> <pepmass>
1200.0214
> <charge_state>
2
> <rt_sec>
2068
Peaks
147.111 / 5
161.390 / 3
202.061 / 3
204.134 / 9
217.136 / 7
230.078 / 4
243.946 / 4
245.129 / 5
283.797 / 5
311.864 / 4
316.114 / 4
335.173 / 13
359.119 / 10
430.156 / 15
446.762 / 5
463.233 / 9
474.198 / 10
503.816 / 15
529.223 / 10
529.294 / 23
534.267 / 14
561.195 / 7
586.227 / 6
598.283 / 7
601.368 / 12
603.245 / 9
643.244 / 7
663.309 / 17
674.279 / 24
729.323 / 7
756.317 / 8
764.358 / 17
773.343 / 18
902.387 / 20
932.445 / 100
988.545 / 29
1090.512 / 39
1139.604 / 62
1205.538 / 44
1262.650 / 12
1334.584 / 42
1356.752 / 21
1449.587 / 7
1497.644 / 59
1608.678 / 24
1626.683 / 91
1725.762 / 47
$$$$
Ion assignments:
mz,ion
147.111,y1
204.134,y2
217.136,a2
230.078,ND internal
245.129,b2
316.114,DEA internal
335.173,y3
359.119,NDE internal
430.156,NDEA internal
463.233,y4
474.198,b4
534.267,y5
598.283,PATEAQ internal
603.245,b5
663.309,y6
674.279,b6
756.317,b7-17
764.358,y7
773.343,b7
902.387,b8
932.445,y9
1090.512,y11
1205.538,y12
1334.584,y13
1449.587,b13-18
1497.644,y14
1608.678,y15-18
1626.683,y15
1725.762,y16
Top hit: MLNDEAVEYEDGTPATEAQMGK (high)
Mods: none
Matched intensity: 74%
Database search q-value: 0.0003
Source protein: Cytochrome c1 2, heme protein, mitochondrial (CYC1-2, Q9FKS5)
Taxon: Arabidopsis thaliana
Neutral mass: 2398.028 Da

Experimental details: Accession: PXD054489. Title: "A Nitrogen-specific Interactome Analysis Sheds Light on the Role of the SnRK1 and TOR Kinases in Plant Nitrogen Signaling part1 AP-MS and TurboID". Sampled organism(s): Arabidopsis thaliana. Enzymatic digestion was performed using trypsin. Data acquired on Q Exactive.